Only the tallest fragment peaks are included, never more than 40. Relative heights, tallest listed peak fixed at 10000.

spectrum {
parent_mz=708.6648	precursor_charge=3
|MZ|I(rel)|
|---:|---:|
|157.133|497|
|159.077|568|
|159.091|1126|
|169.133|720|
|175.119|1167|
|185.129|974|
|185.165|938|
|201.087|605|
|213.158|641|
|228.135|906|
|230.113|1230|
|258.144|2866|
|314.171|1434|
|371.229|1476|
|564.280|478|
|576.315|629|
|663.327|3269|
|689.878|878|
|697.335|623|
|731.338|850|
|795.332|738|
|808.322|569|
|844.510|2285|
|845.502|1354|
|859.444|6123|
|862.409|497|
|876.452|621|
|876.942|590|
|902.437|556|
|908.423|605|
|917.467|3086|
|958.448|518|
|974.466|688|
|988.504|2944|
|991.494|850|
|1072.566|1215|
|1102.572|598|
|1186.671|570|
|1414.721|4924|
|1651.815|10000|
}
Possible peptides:
1. QYQDPYLNQDPVSAGC[Carbamidomethyl]LR [fairly high, 90%]
PTMs: carbamidomethylation on C16
Calculated mass: 2122.9742 Da
Mass error: -0.8 ppm
Share of listed intensity explained: 27%
Backbone bonds with an ion: 6 of 17
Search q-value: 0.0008
Residues whose order the peaks leave open: Q1-Y6, N8-Q9, P11-V12, S13-L17
Peak identities:
mz,ion
175.119,y(1)
258.144,internal VSA
663.327,y(6)
731.338,internal PYLNQD
795.332,b(6)
859.444,y(8)
908.423,b(7)
974.466,y(9)

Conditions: Taxon: Pseudomonas aeruginosa BWHPSA046. The sample: strain: PAO1; material: total cell lysate; extract: streptavidin enrichment of desthiobiotin-clicked proteins. Protease for the digest: trypsin. Mass spectrometer used: Q Exactive Plus. Note that fragments of known charge are reported as if singly charged.